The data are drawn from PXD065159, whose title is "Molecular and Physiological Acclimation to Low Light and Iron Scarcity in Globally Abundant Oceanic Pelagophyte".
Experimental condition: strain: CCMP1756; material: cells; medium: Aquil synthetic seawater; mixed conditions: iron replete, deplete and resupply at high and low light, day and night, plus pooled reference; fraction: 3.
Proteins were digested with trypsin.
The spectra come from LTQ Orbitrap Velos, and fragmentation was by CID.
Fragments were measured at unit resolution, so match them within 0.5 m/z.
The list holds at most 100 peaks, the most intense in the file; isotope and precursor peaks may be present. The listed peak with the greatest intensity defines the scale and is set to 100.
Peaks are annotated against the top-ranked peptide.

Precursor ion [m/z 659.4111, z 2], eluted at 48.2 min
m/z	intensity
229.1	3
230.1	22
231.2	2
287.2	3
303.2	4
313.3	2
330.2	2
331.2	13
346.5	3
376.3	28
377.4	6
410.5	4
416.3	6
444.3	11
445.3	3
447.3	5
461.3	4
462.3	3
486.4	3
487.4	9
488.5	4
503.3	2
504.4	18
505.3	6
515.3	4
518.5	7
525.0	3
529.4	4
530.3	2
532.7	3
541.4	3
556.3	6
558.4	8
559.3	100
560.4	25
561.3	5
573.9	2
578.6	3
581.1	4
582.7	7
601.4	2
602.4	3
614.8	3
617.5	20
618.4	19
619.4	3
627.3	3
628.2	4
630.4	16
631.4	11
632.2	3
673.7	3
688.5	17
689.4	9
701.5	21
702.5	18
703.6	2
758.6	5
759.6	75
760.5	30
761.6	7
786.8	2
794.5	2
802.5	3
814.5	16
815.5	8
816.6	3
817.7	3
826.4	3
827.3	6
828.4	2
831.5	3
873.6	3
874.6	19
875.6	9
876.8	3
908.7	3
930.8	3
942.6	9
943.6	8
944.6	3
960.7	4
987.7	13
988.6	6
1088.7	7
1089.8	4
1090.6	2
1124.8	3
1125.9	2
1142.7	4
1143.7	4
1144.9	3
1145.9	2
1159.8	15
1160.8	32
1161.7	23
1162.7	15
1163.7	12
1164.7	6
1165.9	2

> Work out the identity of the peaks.
376.3: y1 +K(+229.16); 504.4: y2 +Q; 617.5: y3 +L; 688.5: y4 +A; 759.6: y5 +A; 874.6: y6 +D; 987.7: y7 +L; 331.2: b1 +(+229.16)-T; 444.3: b2 +L; 559.3: b3 +D; 630.4: b4 +A; 701.5: b5 +A; 814.5: b6 +L; 942.6: b7 +Q; 486.4: y2-H2O; 487.4: y2-NH3; 541.4: b3-H2O; 303.2: a1; 416.3: a2; 602.4: a4; 377.4: y1 M+1; 445.3: b2 M+1; 488.5: y2-NH3 M+1; 505.3: y2 M+1; 560.4: b3 M+1; 689.4: y4 M+1; 760.5: y5 M+1; 815.5: b6 M+1; 875.6: y6 M+1; 988.6: y7 M+1

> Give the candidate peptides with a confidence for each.
(+229.16)-TLDAALQK(+229.16)
Assignment confidence: 0.99

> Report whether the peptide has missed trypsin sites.
Missed sites: 0.

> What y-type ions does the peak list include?
y1, y2, y3, y4, y5, y6 and y7.